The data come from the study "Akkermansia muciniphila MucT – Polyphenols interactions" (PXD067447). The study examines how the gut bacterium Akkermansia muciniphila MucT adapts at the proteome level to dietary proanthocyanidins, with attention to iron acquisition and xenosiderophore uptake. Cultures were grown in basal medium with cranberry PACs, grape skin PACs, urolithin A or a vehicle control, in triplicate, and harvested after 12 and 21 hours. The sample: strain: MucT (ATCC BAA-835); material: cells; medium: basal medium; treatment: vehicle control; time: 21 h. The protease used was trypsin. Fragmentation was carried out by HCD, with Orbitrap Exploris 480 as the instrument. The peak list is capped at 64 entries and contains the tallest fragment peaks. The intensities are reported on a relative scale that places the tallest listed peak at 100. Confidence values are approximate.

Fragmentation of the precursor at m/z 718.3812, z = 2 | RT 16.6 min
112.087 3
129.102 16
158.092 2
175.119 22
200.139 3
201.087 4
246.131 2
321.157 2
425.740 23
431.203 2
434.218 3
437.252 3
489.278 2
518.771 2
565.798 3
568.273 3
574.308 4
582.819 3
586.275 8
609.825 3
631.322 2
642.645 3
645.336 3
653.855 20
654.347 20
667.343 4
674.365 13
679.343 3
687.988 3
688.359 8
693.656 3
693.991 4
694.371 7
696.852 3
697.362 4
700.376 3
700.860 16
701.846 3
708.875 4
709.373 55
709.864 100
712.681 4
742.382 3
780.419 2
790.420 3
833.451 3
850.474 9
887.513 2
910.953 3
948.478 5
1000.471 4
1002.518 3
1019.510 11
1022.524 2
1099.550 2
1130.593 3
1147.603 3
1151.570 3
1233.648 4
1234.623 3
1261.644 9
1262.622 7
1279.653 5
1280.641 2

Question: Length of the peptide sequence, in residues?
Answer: Residue count: 12.

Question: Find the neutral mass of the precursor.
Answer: Evaluating 2 × (m/z − 1.00728) gives 1434.748 Da.

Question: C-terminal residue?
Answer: R, arginine.

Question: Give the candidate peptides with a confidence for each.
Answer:
1) EAAKADRFIQMR, confident

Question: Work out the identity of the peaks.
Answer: 175.119 -> y1+, 434.218 -> y3+, 694.371 -> y5+, 850.474 -> y6+, 425.740 -> y6++, 518.771 -> y8++, 582.819 -> y9++, 653.855 -> y11++, 201.087 -> b2+, 742.382 -> b7+, 1130.593 -> b10+, 565.798 -> b10++, 1261.644 -> b11+, 631.322 -> b11++, 158.092 -> y1-NH3+, 833.451 -> y6-NH3+, 948.478 -> y7-NH3+, 1019.510 -> y8-NH3+, 1147.603 -> y9-NH3+, 574.308 -> y9-NH3++, 609.825 -> y10-NH3++, 645.336 -> y11-NH3++, 568.273 -> b6-H2O+, 1233.648 -> a11+, 709.373 -> parent-H2O++, 709.864 -> parent-NH3++, 200.139 -> int. AK, 112.087 -> immonium R-NH3
Looks chimeric with: ERENQLTEVYR (2+), giving 437.252 -> y3+, 667.343 -> y5+, 1000.471 -> b8+, 1022.524 -> y8+, 1151.570 -> y9+